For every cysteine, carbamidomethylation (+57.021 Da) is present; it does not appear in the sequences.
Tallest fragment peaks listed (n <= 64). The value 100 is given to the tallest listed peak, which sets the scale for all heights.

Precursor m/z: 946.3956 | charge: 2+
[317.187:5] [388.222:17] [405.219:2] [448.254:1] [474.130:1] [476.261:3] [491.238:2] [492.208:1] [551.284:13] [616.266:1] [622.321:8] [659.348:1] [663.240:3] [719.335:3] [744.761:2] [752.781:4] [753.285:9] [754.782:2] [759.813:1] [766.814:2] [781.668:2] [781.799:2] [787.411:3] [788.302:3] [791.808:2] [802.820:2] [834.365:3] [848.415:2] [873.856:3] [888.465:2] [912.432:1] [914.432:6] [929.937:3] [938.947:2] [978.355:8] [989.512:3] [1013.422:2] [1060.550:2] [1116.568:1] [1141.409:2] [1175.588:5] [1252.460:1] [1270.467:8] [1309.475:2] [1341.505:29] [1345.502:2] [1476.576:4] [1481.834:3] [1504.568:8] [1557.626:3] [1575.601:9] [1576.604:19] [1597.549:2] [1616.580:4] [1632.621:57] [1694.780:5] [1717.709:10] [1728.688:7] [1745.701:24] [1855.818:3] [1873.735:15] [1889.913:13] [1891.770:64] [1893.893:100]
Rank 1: DCSEKNDEYEAYAGLQ 0.99
PTMs: only the fixed ones
Elemental formula: C78H114N20O33S
Calculated mass: 1890.7578 Da
Share of listed intensity explained: 54%
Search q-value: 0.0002
Peptide ends: one end was not made by the enzyme
Residues the ladder does not order: D1-E8
Interpreted peaks:
mz,ion
317.187,y3
388.222,y4
405.219,internal YAGL
474.130,b4-H2O
551.284,y5
622.321,y6
752.781,b12^2+
788.302,b13^2+
914.432,y8
978.355,b8
1141.409,b9
1252.460,b10-H2O
1270.467,b10
1341.505,b11
1476.576,a12
1504.568,b12
1575.601,b13
1632.621,b14
1717.709,a15
1728.688,b15-NH3
1745.701,b15
1891.770,parent

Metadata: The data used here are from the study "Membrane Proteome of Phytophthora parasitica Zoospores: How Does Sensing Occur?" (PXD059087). The sample was prepared from Phytophthora nicotianae. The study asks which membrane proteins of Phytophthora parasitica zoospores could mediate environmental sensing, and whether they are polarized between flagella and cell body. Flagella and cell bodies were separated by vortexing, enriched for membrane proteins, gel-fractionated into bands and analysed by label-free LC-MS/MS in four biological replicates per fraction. Sample conditions: material: zoospore flagella membrane fraction; time: zoospore stage; medium: V8 liquid medium, then 2% water agar for 7 days, zoospores released in water; extract: membrane-enriched (Mem-PER), SDS-PAGE gel band in-gel tryptic digest. Enzyme: trypsin. The instrument used was timsTOF Pro.